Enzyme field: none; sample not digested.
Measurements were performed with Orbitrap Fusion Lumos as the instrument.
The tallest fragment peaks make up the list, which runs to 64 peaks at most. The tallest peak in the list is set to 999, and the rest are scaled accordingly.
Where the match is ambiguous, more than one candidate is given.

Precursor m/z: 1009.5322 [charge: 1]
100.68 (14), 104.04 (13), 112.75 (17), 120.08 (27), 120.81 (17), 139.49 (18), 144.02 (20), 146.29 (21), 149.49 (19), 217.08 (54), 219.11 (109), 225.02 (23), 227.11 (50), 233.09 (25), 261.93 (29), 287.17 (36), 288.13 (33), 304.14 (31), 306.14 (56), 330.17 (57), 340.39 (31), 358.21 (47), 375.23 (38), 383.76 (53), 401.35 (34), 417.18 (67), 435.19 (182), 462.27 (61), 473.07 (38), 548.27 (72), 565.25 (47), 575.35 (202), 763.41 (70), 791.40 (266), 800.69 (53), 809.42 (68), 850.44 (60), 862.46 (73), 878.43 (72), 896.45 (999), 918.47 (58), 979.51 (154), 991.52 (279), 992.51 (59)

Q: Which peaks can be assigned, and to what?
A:
120.08 F immonium
217.08 internal SE
219.11 b2
306.14 b3
330.17 internal SEL
375.23 y3
417.18 b4-H2O
435.19 b4
462.27 y4
548.27 b5
575.35 y5
763.41 a7
791.40 b7
850.44 a8
862.46 y8
878.43 b8
991.52 precursor-H2O
992.51 precursor-NH3

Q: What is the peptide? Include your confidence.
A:
1. FASELSRSL (confidence 0.99)